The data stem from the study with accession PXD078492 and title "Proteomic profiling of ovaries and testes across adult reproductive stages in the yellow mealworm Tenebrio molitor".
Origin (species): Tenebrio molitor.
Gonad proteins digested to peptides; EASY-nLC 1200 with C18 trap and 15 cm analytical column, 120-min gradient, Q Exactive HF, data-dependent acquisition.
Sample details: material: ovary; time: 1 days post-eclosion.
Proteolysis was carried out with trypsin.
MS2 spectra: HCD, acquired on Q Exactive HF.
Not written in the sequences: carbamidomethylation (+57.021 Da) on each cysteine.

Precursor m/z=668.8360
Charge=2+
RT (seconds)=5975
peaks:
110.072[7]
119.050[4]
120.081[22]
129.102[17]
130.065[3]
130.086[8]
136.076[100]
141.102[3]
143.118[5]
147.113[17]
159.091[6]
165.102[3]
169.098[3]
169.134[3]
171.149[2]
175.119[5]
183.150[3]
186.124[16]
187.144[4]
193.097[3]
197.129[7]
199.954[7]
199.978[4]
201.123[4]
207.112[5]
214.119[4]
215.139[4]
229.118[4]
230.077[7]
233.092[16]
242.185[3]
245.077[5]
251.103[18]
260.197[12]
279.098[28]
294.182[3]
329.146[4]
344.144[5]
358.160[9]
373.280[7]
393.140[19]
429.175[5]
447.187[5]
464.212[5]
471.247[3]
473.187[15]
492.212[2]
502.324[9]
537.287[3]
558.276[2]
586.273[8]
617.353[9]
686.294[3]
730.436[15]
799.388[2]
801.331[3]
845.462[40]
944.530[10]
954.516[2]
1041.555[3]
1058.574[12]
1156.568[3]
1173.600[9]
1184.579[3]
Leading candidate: YDNVDLDEILK
Estimated confidence: 99%
Modifications: none
Elemental formula: C59H93N13O22
Monoisotopic mass: 1335.6558 Da
Error: +1.2 ppm
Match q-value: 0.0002
Protein match: Chemosensory protein CSP9 mRNA (GEV33_003106, A0A0C5DMM7)
Position in protein: 28-38
Species: Tenebrio molitor
Interpreted peaks: 129.102 [y1-H2O+] | 130.086 [y1-NH3+] | 136.076 [immonium Y] | 147.113 [y1+] | 186.124 [int NV-CO] | 201.123 [int DL-CO] | 214.119 [int NV] | 229.118 [int DL] | 230.077 [int DN] | 242.185 [y2-H2O+] | 245.077 [int DE] | 251.103 [a2+] | 260.197 [y2+] | 279.098 [b2+] | 329.146 [int DNV] | 344.144 [int DLD] | 358.160 [int LDE] | 373.280 [y3+] | 393.140 [b3+] | 464.212 [a4+] | 471.247 [int LDEI] | 473.187 [int DLDE] | 492.212 [b4+] | 502.324 [y4+] | 617.353 [y5+] | 730.436 [y6+] | 845.462 [y7+] | 944.530 [y8+] | 1041.555 [y9-NH3+] | 1058.574 [y9+] | 1156.568 [y10-NH3+] | 1173.600 [y10+]